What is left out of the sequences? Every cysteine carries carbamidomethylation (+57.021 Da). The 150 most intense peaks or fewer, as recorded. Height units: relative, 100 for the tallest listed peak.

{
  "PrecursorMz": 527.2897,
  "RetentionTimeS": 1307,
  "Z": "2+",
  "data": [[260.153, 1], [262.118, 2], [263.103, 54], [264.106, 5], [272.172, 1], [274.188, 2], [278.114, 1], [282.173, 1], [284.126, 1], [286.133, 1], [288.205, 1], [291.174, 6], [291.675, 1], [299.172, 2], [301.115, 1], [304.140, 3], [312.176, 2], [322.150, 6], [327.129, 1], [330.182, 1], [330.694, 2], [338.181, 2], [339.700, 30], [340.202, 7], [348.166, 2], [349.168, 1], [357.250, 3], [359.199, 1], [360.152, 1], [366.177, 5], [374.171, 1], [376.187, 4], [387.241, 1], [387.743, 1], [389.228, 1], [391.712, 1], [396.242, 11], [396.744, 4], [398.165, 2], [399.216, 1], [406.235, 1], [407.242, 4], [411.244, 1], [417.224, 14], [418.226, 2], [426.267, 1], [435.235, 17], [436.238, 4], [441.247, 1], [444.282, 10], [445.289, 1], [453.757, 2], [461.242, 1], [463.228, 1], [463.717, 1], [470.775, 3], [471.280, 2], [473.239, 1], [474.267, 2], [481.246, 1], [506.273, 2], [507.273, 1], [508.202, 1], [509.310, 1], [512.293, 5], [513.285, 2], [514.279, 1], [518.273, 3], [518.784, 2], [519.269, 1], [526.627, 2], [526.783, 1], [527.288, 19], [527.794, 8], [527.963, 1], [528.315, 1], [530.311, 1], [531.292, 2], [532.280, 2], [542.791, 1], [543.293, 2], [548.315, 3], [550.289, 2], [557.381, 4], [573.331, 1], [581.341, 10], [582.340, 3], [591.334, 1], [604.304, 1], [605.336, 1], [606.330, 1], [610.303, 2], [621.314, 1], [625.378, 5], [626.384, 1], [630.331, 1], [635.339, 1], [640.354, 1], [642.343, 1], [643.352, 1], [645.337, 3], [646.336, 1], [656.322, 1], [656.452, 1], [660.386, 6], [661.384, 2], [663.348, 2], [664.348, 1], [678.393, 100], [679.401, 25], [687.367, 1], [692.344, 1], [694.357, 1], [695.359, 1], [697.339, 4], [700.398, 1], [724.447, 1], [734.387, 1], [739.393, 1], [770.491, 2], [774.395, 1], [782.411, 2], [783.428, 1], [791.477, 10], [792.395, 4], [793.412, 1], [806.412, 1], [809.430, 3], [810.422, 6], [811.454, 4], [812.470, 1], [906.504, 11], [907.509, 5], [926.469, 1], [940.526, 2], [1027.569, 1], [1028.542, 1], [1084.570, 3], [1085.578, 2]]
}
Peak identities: 678.393: y6, 263.103: b2, 339.700: y6++, 679.401: y6 isotope, 527.288: p++, 435.235: int. IPHS, 906.504: y8, 396.242: y7++, 791.477: y7, 444.282: y4, 581.341: y5, 527.794: p++ isotope, 340.202: y6++ isotope, 291.174: y5++, 660.386: y6-H2O, 322.150: int. PHS, 810.422: b7, 907.509: y8 isotope, 264.106: b2 isotope, 376.187: b3, 436.238: int. IPHS isotope, 396.744: y7++ isotope, 304.140: int. PHS-H2O, 582.340: y5 isotope, 357.250: y3, 330.694: y6-H2O++, 338.181: int. HSL, 453.757: y8++, 661.384: y6-H2O isotope, 610.303: b5, 445.289: y4 isotope, 463.228: int. DIPH, 291.675: y5++ isotope, 387.241: y7-H2O++, 387.743: y7-H2O++ isotope, 426.267: y4-H2O, 473.239: b4
What it could be: {"FDIPHSLPK": 0.99}
Mods: none | Elemental formula: C50H76N12O13 | Precursor mass error: -0.6 ppm | Bonds covered: 7 of 8 | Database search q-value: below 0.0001 | Neutral mass: 1052.565 Da

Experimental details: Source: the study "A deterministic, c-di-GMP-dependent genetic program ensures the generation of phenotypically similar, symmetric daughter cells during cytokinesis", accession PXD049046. The sample under study is from Myxococcus xanthus. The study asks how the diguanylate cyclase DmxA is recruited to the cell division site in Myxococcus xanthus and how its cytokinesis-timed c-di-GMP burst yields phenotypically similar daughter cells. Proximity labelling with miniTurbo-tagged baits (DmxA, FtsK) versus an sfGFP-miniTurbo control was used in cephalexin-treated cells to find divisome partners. Sample details: material: cells; treatment: biotin 100 µM and cephalexin 35 µg/ml; time: 4 h; medium: 1% CTT liquid medium; extract: streptavidin enrichment of biotinylated proteins, on-bead tryptic digest. Proteolysis was carried out with trypsin. MS instrument: Orbitrap Exploris 480 | fragmentation: HCD.